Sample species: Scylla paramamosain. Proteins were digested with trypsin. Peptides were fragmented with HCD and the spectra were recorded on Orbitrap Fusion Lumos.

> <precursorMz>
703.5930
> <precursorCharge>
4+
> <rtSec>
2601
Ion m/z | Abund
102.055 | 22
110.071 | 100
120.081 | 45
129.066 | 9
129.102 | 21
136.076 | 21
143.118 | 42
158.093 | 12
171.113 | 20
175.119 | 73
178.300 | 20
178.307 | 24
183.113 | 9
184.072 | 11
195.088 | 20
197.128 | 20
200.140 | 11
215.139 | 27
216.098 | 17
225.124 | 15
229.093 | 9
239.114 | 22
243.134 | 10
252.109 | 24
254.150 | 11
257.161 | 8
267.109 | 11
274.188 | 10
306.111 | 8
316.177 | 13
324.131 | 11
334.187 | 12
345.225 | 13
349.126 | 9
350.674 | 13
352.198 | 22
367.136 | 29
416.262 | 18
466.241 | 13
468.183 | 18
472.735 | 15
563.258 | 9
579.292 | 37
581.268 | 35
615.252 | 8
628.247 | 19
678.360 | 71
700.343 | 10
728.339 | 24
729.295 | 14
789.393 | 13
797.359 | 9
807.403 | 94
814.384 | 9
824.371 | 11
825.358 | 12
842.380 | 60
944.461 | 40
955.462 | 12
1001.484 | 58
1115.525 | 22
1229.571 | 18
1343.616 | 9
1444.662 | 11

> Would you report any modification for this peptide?
Yes, the peptide carries dioxidation on M21.

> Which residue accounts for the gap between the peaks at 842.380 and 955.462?
Gap: 113.082 | Match: leucine or isoleucine (L/I) | Residue mass: 113.084

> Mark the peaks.
110.071 imm(H)
807.403 y7
175.119 y1
678.360 y6
842.380 b7
1001.484 y9
120.081 imm(F)
143.118 IG-CO internal
944.461 y8
579.292 y5
581.268 b5
367.136 HND internal
215.139 b2
252.109 HN internal
728.339 b6
239.114 TH internal
1115.525 y10
102.055 imm(E)
352.198 b3
195.088 GH internal
171.113 IG internal
197.128 b2-H2O
468.183 THND internal
1229.571 y11
416.262 y4
216.098 TN internal
472.735 y8^2
225.124 IE-H2O internal
345.225 y3
466.241 b4
789.393 y7-H2O
334.187 b3-H2O
158.093 y1-NH3
955.462 b8
825.358 b7-NH3
1444.662 y13
324.131 GHE internal
267.109 HE internal
824.371 b7-H2O
700.343 a6
243.134 IE internal
274.188 y2
229.093 NN internal
1343.616 y12
814.384 a7
563.258 b5-H2O
306.111 M[+31.9898]AA internal
257.161 y2-NH3

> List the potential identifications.
LTHNDFNIEIGITNNNGHEVM[+31.9898]AAVR
Match probability: 90%

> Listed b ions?
b2, b3, b4, b5, b6, b7 and b8.

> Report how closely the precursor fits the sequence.
The computed m/z is 703.5924; the error is therefore +0.8 ppm.

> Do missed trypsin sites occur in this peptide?
There are none.

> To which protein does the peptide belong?
Tyrosinase copper-binding domain-containing protein (O3P69_015363, A0AAW0T582), residues 478 to 502.